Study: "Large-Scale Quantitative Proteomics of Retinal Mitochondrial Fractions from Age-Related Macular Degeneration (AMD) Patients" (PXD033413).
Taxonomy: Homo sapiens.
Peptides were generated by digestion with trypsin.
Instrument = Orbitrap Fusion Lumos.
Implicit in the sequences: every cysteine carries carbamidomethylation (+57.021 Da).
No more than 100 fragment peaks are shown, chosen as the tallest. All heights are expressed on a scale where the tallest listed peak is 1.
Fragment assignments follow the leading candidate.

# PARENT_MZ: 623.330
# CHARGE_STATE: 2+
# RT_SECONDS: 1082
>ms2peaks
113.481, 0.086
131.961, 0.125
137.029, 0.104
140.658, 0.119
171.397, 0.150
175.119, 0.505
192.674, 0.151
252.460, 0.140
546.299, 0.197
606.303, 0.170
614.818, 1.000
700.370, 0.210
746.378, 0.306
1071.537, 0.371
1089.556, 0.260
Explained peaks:
  614.818 precursor-NH3++
  175.119 y1
  1071.537 b9
  746.378 y6
  1089.556 y9
  700.370 b6
  546.299 y4
First choice: RITEAEKNER, high
Modified residues: none
Elemental formula: C50H88N18O19
Calculated monoisotopic mass: 1244.6473 Da
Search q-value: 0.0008
Protein: Ezrin (EZR, P15311)
Organism: Homo sapiens
Measured neutral mass: 1244.645 Da
Order not shown by the fragments: I2-E4, A5-E6, K7-E9